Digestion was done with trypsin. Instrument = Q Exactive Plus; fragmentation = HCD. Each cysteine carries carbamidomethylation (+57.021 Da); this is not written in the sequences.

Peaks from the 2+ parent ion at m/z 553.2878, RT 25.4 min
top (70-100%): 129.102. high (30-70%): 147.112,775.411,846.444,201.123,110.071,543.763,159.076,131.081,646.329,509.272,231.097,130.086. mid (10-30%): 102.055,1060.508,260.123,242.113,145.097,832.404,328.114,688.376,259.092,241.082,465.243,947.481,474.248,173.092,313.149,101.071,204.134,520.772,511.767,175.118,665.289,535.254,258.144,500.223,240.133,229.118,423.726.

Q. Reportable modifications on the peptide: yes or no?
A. None.

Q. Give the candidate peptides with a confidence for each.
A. SATASSFAHVK, near certain

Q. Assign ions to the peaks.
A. 110.071 imm(H); 129.102 y1-H2O; 130.086 y1-NH3; 131.081 a2; 145.097 internal AT-CO; 147.112 y1; 159.076 b2; 173.092 internal AT; 242.113 b3-H2O; 260.123 b3; 313.149 b4-H2O; 423.726 y8++; 465.243 y9-H2O++; 474.248 y9++; 688.376 y6; 775.411 y7; 846.444 y8

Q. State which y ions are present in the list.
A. y1, y6, y7, y8 and y9.